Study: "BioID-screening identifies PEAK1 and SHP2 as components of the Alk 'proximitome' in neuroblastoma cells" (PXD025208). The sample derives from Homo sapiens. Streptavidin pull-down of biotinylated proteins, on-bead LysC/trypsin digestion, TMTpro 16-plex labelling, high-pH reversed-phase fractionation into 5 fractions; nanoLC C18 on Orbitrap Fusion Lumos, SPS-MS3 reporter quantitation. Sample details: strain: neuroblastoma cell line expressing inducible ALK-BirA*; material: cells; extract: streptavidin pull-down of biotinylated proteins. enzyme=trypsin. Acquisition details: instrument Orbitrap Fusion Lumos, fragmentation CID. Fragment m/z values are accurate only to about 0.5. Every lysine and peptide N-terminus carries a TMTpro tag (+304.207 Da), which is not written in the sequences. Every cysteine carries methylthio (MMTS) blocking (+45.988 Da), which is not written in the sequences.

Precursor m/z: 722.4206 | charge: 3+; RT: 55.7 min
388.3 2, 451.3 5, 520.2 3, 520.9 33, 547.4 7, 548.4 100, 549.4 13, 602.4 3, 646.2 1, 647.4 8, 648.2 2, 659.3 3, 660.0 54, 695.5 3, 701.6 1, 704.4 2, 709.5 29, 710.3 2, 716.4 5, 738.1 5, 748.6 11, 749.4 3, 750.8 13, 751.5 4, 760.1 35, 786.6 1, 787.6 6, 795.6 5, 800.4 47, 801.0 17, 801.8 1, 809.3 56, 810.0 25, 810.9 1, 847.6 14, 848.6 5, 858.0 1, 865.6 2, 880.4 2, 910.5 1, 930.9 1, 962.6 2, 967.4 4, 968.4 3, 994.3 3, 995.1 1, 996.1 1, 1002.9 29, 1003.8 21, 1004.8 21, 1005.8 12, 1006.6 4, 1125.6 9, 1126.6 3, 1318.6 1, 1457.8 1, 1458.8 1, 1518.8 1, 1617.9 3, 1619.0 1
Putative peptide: MKGDYDVTVPK
Match confidence: 99%
Molecular formula: C79[13C]21H164N16[15N]6O27S | Theoretical neutral mass: 2164.2384 Da | Error: +0.7 ppm | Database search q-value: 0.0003 | Residues whose order the peaks leave open: M1-D4
Assignments:
451.3 y1
520.9 b4^2
548.4 y2
549.4 y2+i
602.4 b5^2
647.4 y3
648.2 y3+i
660.0 b6^2
709.5 b7^2
716.4 prec-H2O^3
748.6 y4
749.4 y4+i
750.8 b8-H2O^2
760.1 b8^2
800.4 b9-H2O^2
809.3 b9^2
847.6 y5
848.6 y5+i
962.6 y6
1125.6 y7
1126.6 y7+i
1518.8 b8
1617.9 b9
1619.0 b9+i